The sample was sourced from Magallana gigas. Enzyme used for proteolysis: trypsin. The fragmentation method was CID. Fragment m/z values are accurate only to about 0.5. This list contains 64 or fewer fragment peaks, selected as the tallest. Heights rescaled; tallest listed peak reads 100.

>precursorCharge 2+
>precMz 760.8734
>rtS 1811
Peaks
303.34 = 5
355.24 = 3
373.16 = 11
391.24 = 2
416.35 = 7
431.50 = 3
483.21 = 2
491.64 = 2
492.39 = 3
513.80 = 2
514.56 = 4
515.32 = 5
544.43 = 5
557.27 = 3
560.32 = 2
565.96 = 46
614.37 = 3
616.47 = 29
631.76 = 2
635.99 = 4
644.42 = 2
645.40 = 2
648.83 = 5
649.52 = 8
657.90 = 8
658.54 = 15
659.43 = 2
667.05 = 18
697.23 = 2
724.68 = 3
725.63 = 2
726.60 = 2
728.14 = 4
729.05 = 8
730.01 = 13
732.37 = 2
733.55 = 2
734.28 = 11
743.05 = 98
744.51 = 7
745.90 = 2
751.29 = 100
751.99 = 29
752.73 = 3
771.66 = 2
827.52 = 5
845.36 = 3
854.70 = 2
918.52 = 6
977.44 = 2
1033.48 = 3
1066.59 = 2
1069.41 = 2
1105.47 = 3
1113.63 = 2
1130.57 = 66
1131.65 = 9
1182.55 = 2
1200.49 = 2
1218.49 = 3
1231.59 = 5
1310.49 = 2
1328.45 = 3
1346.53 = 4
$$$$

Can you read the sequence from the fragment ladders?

From precursor m/z 760.8734 and charge 2+, the neutral mass comes to 1519.732 Da.

Stepping through the y ions from the C-terminus, beginning from water plus a proton (19.018):
y2 303.34: +284.32 = a mass that would fit F + H, or H + M(+15.99), or K/Q + R
y3 416.35: +113.01 = L/I
y4 544.43: +128.08 = K/Q
y5 658.54: +114.11 = N
y6 771.66: +113.12 = L/I
y7 918.52: +146.86 = perhaps F, or M(+15.99)
y8 1033.48: +114.96 = D
y9 1130.57: +97.09 = P
y10 1231.59: +101.02 = T
Gap between the last y ion and the whole peptide (MH+): 289.15 = a mass that would fit C + W

The b ladder begins at 1.007 (a proton) and is read from the N-terminus:
b 391.24: +390.23 = an open gap
b 977.44: +586.20 = an open gap
b 1105.47: +128.03 = K/Q
b 1218.49: +113.02 = L/I
b 1346.53: +128.04 = K/Q
What remains between the final b ion and the whole peptide (MH+, less water)? 156.20 = R

Result: {289.15}TPD{146.86}LN(K/Q)L(K/Q)R, incomplete where a mass is shown. L stands for leucine or isoleucine, which have the same mass.

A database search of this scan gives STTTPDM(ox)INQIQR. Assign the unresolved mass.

STT accounts for the 289.15 gap (calc. 289.127).
M(ox) accounts for the 146.86 gap (calc. 147.035).
Calculated mass 1519.730 Da; observed 1519.732 Da.

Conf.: very high, 99%
Fragment matches: 303.34: y2, 373.16: b4-H2O, 391.24: b4, 416.35: y3, 544.43: y4, 565.96: y9++, 616.47: y10++, 658.54: y5, 659.43: y5 isotope, 667.05: y11++, 732.37: b7-H2O, 751.99: precursor-H2O++, 771.66: y6, 845.36: b8-H2O, 918.52: y7, 977.44: b9, 1033.48: y8, 1105.47: b10, 1130.57: y9, 1131.65: y9 isotope, 1218.49: b11, 1231.59: y10, 1346.53: b12